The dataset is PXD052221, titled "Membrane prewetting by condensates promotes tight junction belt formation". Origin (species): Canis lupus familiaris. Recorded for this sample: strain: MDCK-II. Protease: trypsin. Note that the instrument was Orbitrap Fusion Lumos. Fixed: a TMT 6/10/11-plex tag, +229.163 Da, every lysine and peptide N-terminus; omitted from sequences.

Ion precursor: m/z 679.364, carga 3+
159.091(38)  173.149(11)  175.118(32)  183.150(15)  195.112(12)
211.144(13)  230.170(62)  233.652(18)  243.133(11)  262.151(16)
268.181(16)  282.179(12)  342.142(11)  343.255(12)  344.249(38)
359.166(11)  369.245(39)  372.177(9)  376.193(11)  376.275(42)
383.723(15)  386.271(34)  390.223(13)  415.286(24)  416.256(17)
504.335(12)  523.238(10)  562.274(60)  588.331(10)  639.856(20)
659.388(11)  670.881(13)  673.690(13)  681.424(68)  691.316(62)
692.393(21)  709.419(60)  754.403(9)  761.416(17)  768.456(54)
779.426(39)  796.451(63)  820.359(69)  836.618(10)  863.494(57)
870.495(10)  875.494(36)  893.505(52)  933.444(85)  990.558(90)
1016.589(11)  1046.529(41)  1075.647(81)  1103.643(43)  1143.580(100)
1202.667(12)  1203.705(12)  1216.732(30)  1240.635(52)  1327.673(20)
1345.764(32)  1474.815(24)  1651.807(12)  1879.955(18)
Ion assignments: 159.091 immonium W, 175.118 y1, 183.150 internal PI-CO, 195.112 internal PP, 211.144 internal PI, 230.170 tag ion, 233.652 b2-NH3^2, 243.133 internal IE, 262.151 y2, 282.179 b3-NH3^2, 359.166 y3-NH3, 372.177 internal IEE, 376.193 y3, 386.271 b1, 562.274 y4, 673.690 precursor-NH3^3, 681.424 a4, 691.316 y5, 692.393 b4-NH3, 709.419 b4, 768.456 a5, 779.426 b5-NH3, 796.451 b5, 820.359 y6, 875.494 b6-H2O, 893.505 b6, 933.444 y7, 990.558 b7, 1046.529 y8, 1075.647 a8, 1103.643 b8, 1143.580 y9, 1216.732 b9, 1240.635 y10, 1327.673 y11, 1345.764 b10, 1474.815 b11
Candidates:
  RPPESPPIIEEWNSR [very high, 99%]
PTMs: only the fixed ones
Monoisotopic mass: 2035.0690 Da
Share of listed intensity explained: 75%
Bond coverage: 12 of 14
Protein: RNA guanine-7 methyltransferase activating subunit (RAMAC, A0A8C0QFA6)
Precursor neutral mass: 2035.070 Da